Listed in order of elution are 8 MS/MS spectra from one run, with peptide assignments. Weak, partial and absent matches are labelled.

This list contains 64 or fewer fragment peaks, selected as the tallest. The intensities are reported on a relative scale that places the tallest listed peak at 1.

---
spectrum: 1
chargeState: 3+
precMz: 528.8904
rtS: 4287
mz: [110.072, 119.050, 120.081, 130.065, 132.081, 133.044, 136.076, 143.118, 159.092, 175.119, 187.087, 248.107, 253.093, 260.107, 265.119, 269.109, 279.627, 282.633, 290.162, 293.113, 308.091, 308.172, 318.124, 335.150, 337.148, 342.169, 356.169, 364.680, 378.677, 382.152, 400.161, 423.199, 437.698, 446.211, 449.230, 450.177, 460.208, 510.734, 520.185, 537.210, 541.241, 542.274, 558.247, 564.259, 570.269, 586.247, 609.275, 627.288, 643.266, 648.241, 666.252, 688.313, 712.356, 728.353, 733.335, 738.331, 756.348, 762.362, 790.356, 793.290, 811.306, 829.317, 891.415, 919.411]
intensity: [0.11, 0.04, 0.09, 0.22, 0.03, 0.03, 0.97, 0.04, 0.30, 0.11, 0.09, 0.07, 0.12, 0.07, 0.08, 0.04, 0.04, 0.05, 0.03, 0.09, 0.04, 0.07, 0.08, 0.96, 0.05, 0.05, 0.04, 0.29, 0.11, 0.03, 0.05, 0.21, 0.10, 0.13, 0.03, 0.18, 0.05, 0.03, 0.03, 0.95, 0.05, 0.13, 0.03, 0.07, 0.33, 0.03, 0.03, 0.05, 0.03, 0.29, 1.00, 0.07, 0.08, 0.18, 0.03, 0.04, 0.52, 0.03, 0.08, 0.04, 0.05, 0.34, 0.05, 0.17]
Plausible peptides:
* GLHDFWYESDC(+57.02)R | near certain, 99%
Monoisotopic mass: 1583.6463 Da; Intensity explained: 80%; Cleavages seen: 9 of 11; Residues the ladder does not order: G1-H3
Peak labels:
- H immonium, 110.07
- F immonium, 120.08
- C(cam) immonium, 133.04
- Y immonium, 136.08
- a2, 143.12
- W immonium, 159.09
- y1, 175.12
- int HD, 253.09
- y4-H2O 2+, 260.11
- int YE-CO, 265.12
- y4 2+, 269.11
- b3-H2O, 290.16
- int YE, 293.11
- b3, 308.17
- y2-NH3, 318.12
- y2, 335.15
- b6 2+, 378.68
- int HDF, 400.16
- b4, 423.20
- y3, 450.18
- b7 2+, 460.21
- y4-NH3, 520.19
- y4, 537.21
- a5, 542.27
- b5, 570.27
- y5-H2O, 648.24
- y5, 666.25
- a6, 728.35
- b6-H2O, 738.33
- b6, 756.35
- y6-H2O, 811.31
- y6, 829.32
- a7, 891.42
- b7, 919.41

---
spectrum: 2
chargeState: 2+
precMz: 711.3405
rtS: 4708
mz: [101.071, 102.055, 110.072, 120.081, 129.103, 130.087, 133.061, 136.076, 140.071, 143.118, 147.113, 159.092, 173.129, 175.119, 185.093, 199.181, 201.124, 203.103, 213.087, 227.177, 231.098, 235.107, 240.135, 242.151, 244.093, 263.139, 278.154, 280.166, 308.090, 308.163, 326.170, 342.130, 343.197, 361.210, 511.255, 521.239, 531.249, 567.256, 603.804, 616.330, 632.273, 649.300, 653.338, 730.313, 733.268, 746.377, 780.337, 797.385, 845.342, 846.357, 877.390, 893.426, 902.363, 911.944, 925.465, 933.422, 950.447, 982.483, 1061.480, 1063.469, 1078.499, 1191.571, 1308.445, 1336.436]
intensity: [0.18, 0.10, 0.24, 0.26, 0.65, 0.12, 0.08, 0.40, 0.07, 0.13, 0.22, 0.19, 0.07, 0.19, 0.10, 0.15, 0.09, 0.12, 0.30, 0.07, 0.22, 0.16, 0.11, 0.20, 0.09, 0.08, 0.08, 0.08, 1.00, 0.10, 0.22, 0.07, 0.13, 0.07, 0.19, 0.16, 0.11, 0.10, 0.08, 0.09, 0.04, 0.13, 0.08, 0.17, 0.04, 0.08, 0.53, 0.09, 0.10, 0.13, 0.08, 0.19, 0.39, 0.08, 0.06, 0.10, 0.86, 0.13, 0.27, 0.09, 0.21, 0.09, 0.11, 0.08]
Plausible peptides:
* ETLQGIMQNEMK | near certain, 99%
Monoisotopic mass: 1420.6690 Da; Intensity explained: 47%; Cleavages seen: 9 of 11; Residues the ladder does not order: E1-T2, N9-E10
Peak labels:
- Q immonium, 101.07
- a1, 102.06
- y1-H2O, 129.10
- y1-NH3, 130.09
- y1, 147.11
- a2, 203.10
- b2-H2O, 213.09
- b2, 231.10
- y2, 278.15
- b3-H2O, 326.17
- int TLQ, 343.20
- b5-H2O, 511.26
- y4, 521.24
- y9-NH3 2+, 531.25
- y5-NH3, 632.27
- y5, 649.30
- y6, 780.34
- y7, 893.43
- y8-NH3, 933.42
- y8, 950.45
- y9-NH3, 1061.48
- y9, 1078.50
- y10, 1191.57

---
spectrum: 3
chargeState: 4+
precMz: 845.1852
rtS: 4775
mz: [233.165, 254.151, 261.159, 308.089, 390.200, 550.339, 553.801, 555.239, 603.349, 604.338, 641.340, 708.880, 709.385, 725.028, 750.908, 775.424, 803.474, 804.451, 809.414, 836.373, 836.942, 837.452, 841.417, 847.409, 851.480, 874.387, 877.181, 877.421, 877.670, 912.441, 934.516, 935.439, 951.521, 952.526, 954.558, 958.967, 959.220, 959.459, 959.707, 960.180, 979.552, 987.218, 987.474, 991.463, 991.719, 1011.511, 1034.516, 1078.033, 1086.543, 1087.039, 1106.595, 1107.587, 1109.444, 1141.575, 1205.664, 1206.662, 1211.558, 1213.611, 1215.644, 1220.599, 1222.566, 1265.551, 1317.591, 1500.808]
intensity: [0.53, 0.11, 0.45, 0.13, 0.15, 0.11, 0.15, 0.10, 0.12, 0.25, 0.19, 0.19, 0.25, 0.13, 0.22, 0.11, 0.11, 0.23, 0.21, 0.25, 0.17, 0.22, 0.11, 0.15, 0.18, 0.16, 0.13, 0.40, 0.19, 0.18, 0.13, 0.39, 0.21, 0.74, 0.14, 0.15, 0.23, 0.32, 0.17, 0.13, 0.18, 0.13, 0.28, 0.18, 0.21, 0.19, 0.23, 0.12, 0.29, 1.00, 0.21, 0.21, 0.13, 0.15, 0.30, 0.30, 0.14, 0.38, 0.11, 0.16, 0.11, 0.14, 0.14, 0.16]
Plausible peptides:
* VDGNRVPLTPGVPYSHTAHDAELFTVTLENK | very likely, 90%
Monoisotopic mass: 3376.7052 Da; Intensity explained: 39%; Cleavages seen: 10 of 30; Residues the ladder does not order: V1-V6, P7-L8, P10-G11, P13-L23, T25-V26, T27-L28, N30-K31
Peak labels:
- int PGV, 254.15
- y2, 261.16
- y3, 390.20
- b11 2+, 553.80
- y5, 604.34
- b6, 641.34
- y19 3+, 725.03
- y7, 804.45
- y22 3+, 809.41
- b8, 851.48
- b9-H2O, 934.52
- y8, 951.52
- b9, 952.53
- y19-H2O 2+, 1078.03
- y19 2+, 1087.04
- b11, 1106.60
- b12, 1205.66
- b12 isotope, 1206.66
- y22 2+, 1213.61

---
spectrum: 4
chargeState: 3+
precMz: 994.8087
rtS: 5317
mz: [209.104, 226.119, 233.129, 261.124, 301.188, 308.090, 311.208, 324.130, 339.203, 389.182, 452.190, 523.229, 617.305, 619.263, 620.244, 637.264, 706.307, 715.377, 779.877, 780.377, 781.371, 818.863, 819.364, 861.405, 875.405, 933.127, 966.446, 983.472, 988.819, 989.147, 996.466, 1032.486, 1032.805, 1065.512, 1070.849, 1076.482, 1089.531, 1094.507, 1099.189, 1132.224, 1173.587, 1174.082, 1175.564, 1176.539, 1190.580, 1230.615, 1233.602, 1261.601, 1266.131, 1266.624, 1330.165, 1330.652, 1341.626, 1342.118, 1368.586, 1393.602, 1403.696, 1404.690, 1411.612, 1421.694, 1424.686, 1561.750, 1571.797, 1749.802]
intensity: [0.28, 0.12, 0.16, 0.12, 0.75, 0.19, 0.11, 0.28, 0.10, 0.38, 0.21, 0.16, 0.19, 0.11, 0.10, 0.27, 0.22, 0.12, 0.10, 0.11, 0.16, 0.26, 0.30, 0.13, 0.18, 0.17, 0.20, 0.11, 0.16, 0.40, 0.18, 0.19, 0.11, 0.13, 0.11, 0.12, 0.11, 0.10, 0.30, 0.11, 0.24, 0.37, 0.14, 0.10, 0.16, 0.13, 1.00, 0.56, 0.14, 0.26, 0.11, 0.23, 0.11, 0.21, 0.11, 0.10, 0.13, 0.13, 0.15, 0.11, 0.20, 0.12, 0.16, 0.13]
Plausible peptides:
* AHC(+57.02)IYGLHNDETPAGLPAVAEEFVEDK | very likely, 90%
Monoisotopic mass: 2981.3865 Da; Intensity explained: 30%; Cleavages seen: 7 of 26; Residues the ladder does not order: A1-H2, C3-T12, P13-A14, P17-A18, A20-K27
Peak labels:
- b2, 209.10
- int PAG, 226.12
- int PAGL, 339.20
- y11 2+, 617.31
- b12 2+, 706.31
- b15 2+, 818.86
- b15 2+ isotope, 819.36
- b16 2+, 875.41
- y8, 966.45
- y9, 1065.51
- y11, 1233.60
- b12-H2O, 1393.60
- y13, 1403.70
- y13 isotope, 1404.69
- b12, 1411.61
- y15, 1571.80
- b16, 1749.80

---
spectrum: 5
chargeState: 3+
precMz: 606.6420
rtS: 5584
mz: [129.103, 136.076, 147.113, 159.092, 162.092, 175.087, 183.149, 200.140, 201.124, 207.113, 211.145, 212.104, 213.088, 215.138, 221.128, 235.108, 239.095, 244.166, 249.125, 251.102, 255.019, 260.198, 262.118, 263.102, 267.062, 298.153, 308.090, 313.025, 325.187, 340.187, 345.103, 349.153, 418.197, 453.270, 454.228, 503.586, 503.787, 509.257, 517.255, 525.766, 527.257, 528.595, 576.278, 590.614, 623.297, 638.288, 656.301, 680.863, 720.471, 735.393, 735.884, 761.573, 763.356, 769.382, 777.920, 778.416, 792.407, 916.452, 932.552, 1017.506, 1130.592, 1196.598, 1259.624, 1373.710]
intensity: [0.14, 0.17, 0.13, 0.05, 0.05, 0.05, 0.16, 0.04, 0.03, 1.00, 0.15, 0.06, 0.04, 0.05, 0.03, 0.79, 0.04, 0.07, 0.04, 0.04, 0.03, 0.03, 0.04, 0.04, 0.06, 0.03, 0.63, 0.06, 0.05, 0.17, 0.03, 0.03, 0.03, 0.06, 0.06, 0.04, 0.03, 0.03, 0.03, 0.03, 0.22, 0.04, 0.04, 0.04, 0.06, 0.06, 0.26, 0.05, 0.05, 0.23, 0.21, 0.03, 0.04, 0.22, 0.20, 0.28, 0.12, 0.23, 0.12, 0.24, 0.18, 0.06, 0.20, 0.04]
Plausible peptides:
* SFNPLELTFLEGEHGK | near certain, 99%
Monoisotopic mass: 1816.8996 Da; Intensity explained: 63%; Cleavages seen: 10 of 15; Residues the ladder does not order: S1-F2, P4-L5, G12-G15
Peak labels:
- y1-H2O, 129.10
- y1, 147.11
- int PL-CO, 183.15
- a2, 207.11
- int PL, 211.15
- int NP, 212.10
- int LT, 215.14
- int TF-CO, 221.13
- b2, 235.11
- int TF, 249.13
- int FN, 262.12
- int NPL, 325.19
- int PLE, 340.19
- b3, 349.15
- int PLEL, 453.27
- int NPLE, 454.23
- y9 2+, 509.26
- y5, 527.26
- y6-H2O, 638.29
- y6, 656.30
- y13 2+, 735.39
- y7, 769.38
- y14 2+, 792.41
- y8, 916.45
- y9, 1017.51
- y10, 1130.59
- y11, 1259.62

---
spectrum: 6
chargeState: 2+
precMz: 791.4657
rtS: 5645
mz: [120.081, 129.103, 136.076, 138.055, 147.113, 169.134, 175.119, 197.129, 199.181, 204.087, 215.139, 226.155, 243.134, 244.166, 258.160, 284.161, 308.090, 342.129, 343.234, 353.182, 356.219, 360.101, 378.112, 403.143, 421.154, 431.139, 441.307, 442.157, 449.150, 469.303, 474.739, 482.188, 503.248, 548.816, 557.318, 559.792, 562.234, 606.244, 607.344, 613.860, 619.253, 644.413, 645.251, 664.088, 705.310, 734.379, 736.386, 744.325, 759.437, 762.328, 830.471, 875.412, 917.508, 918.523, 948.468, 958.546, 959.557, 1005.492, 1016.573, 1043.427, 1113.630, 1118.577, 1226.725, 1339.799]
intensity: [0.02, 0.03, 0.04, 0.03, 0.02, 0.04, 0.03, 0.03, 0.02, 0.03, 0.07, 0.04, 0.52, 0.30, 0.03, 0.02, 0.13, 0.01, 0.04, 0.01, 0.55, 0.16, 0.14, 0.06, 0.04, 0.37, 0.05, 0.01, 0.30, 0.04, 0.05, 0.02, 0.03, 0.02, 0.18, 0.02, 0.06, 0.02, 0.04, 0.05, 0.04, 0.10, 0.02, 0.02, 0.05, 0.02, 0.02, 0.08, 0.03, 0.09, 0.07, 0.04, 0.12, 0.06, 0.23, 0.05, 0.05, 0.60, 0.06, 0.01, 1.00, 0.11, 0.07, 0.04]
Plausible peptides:
* ELLIHVEFDLILK | likely, 65%
Peak labels:
- F immonium, 120.08
- y1-H2O, 129.10
- y1, 147.11
- a2, 215.14
- b2, 243.13
- b3, 356.22
- a4, 441.31
- b4, 469.30
- y9 2+, 557.32
- y10 2+, 613.86
- y9, 1113.63
- y10, 1226.73
- y11, 1339.80

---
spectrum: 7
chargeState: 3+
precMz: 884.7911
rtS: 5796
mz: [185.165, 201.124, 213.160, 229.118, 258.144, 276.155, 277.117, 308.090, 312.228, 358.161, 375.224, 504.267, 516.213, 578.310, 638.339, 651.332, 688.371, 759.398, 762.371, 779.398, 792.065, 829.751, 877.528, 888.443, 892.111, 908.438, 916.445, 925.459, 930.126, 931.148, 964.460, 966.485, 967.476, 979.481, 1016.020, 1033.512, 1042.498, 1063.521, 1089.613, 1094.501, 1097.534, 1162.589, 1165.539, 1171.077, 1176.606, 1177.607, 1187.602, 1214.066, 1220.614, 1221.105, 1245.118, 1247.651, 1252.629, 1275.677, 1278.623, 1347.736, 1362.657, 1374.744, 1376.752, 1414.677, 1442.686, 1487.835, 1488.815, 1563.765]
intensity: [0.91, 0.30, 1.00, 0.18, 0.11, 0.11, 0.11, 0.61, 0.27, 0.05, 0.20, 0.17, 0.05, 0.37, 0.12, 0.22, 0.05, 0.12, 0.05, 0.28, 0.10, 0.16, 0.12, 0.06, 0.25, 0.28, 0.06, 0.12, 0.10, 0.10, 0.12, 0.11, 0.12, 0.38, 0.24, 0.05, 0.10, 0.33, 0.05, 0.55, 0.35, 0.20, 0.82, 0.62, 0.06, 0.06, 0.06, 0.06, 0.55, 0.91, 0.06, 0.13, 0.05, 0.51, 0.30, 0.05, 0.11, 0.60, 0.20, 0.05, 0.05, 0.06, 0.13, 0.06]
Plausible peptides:
* VLVFYVRPDGEVIADAEQFEVEK | near certain, 99%
Monoisotopic mass: 2651.3483 Da; Intensity explained: 66%; Cleavages seen: 18 of 22; Residues the ladder does not order: V1-L2, P8-D9, G10-E11, E22-K23
Peak labels:
- a2, 185.17
- int EV-CO, 201.12
- b2, 213.16
- int EV, 229.12
- y2-H2O, 258.14
- y2, 276.16
- int FE, 277.12
- b3, 312.23
- int EVE, 358.16
- y3, 375.22
- y4, 504.27
- b11 2+, 638.34
- y5, 651.33
- y6-NH3, 762.37
- y6, 779.40
- b7, 877.53
- y7, 908.44
- y17 2+, 966.49
- y8, 979.48
- y18 2+, 1016.02
- b9, 1089.61
- y9, 1094.50
- y19 2+, 1097.53
- y10, 1165.54
- y20 2+, 1171.08
- y21 2+, 1220.61
- b22-NH3 2+, 1245.12
- b11, 1275.68
- y11, 1278.62
- b12, 1374.74
- b13, 1487.84
- y14, 1563.77

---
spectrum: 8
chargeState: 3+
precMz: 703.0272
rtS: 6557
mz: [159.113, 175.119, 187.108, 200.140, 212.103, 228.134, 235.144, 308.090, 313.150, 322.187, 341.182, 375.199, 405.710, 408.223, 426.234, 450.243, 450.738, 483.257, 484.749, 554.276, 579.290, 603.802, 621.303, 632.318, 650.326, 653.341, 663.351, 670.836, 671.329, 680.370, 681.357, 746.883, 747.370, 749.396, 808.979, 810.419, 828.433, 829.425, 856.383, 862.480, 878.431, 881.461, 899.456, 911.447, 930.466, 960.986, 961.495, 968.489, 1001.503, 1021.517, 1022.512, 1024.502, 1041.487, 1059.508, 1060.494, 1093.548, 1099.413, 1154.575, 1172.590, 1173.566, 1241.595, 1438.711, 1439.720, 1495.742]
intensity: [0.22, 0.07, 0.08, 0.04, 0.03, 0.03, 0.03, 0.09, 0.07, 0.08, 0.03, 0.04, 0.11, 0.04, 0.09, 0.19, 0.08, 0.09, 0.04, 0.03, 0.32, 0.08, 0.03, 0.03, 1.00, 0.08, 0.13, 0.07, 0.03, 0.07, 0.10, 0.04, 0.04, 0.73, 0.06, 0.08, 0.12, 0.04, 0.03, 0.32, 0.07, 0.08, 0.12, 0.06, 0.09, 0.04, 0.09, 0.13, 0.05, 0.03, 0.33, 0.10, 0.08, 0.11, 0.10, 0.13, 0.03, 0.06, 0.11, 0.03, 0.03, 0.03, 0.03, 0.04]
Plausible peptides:
* SVPGGTLGPTFAC(+57.02)LVAEQFR | near certain, 99%
Monoisotopic mass: 2106.0568 Da; Intensity explained: 59%; Cleavages seen: 14 of 19; Residues the ladder does not order: S1-V2, P3-G4, G5-L7, T10-F11
Peak labels:
- a2, 159.11
- y1, 175.12
- b2, 187.11
- int PGG, 212.10
- int PGGT, 313.15
- y2, 322.19
- b4, 341.18
- y6 2+, 375.20
- int PGGTL, 426.23
- y3, 450.24
- int PGGTLG, 483.26
- y4, 579.29
- y5-H2O, 632.32
- y5, 650.33
- y11 2+, 671.33
- y6, 749.40
- y7, 862.48
- y18 2+, 960.99
- y19-H2O 2+, 1001.50
- y8, 1022.51
- y9, 1093.55
- y12, 1438.71
- b15-H2O, 1439.72
- y13, 1495.74

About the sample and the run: Recorded for this sample: organism: Ixodes scapularis; material: saliva. Digestion enzyme: trypsin. What were the spectra measured on? Q Exactive.